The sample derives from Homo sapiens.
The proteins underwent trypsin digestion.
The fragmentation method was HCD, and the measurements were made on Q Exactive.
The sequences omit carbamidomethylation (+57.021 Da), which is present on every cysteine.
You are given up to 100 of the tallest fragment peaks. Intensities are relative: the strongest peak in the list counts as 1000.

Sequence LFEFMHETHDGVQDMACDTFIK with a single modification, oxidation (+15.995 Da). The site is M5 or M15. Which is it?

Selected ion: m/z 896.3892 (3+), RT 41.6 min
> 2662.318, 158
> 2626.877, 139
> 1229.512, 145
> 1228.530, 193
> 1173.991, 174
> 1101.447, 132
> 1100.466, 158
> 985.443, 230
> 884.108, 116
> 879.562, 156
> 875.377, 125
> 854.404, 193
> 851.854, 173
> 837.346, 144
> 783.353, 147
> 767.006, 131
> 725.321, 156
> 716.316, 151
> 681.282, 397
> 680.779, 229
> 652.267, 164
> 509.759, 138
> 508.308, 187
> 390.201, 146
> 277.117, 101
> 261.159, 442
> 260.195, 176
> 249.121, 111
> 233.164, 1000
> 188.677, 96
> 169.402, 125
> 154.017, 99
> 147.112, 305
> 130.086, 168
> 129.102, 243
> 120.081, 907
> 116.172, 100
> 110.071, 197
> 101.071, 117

M5, not M15, is consistent with b11^2+ at 680.779, y8 at 985.443 and y10 at 1228.530. M5 bears the modification, and the peptide is LFEFM[Oxidation]HETHDGVQDMACDTFIK.

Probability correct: 0.99
Ion assignments: 101.071 imm(Q), 110.071 imm(H), 120.081 imm(F), 129.102 y1-H2O, 130.086 y1-NH3, 147.112 y1, 233.164 a2, 249.121 int. TF, 260.195 y2, 261.159 b2, 277.117 int. FE, 390.201 b3, 508.308 y4, 652.267 b10^2+, 680.779 b11^2+, 783.353 y6, 851.854 b14^2+, 854.404 y7, 985.443 y8, 1100.466 y9, 1228.530 y10